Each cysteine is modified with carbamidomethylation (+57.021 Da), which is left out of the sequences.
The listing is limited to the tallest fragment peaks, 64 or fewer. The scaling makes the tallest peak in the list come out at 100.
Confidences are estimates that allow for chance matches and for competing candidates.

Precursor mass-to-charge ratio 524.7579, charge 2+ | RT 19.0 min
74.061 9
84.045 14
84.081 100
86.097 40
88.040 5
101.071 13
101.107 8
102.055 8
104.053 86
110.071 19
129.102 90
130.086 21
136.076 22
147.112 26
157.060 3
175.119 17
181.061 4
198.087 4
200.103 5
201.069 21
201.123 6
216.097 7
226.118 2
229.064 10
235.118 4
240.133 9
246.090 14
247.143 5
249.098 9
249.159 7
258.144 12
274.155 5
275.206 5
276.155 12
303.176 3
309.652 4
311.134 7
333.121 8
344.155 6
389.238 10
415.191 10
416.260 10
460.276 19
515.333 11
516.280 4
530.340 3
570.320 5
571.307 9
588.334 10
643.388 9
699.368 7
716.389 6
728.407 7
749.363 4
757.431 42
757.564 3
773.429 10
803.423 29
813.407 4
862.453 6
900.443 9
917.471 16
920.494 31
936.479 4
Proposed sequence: MNSQQALEK, near certain, 99%
Modified residues: none
Elemental formula: C42H73N13O16S
Bond coverage: 8 of 8
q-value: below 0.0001
Ion assignments:
  147.11 y1 +K
  276.16 y2 +E
  389.24 y3 +L
  460.28 y4 +A
  588.33 y5 +Q
  716.39 y6 +Q
  803.42 y7 +S
  917.47 y8 +N
  246.09 b2 +MN
  333.12 b3 +S
  129.10 y1-H2O
  130.09 y1-NH3
  258.14 y2-H2O
  570.32 y5-H2O
  571.31 y5-NH3
  699.37 y6-NH3
  900.44 y8-NH3
  229.06 b2-NH3
  344.16 internal SQQ
  415.19 internal SQQA
  84.05 Imm-E-H2O
  84.08 Imm-K-NH3
  86.10 Imm-L/I
  101.07 Imm-Q
  101.11 Imm-K
  102.06 Imm-E
  104.05 Imm-M

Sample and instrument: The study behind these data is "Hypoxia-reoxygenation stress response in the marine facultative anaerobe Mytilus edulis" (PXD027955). Organism: Mytilus edulis. The sample: material: digestive gland mitochondria; extract: phosphoprotein enrichment; treatment: hypoxia-reoxygenation (10 min anoxia, 15 min reoxygenation). Protein cleavage by trypsin. Acquisition instrument: Q Exactive.